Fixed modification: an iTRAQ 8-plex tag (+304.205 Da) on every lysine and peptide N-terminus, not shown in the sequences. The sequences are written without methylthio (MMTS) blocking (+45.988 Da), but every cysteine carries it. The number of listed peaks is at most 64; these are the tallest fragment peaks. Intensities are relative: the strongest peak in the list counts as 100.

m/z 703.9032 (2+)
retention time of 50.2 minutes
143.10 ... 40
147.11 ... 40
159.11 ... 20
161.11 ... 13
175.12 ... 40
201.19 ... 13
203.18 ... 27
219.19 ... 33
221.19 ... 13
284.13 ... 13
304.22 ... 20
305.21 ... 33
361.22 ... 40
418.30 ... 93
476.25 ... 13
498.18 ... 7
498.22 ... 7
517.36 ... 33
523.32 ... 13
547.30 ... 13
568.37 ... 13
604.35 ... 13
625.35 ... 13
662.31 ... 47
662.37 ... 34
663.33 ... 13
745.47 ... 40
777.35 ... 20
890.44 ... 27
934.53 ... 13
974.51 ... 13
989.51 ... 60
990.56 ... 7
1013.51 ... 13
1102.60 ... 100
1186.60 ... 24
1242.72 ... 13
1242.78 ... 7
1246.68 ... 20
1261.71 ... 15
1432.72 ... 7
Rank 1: LVLDWDSVR 99%
Modified residues: only the fixed ones | Elemental formula: C57[13C]7H103N16[15N]O18 | Theoretical neutral mass: 1405.7872 Da | Protein match: Rho GTPase-activating protein 17 (ARHGAP17, Q68EM7) | Organism: Homo sapiens | Residues the ladder does not order: S7-R9
Interpreted peaks:
305.21,cleaved tag
361.22,y3
418.30,b1
476.25,y4
517.36,b2
745.47,b4
777.35,y6
890.44,y7
989.51,y8

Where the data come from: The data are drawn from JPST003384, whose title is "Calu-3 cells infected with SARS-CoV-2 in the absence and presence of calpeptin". Species sampled: Homo sapiens. Proteolysis: trypsin. The mass spectrometer used for acquisition was TripleTOF 5600.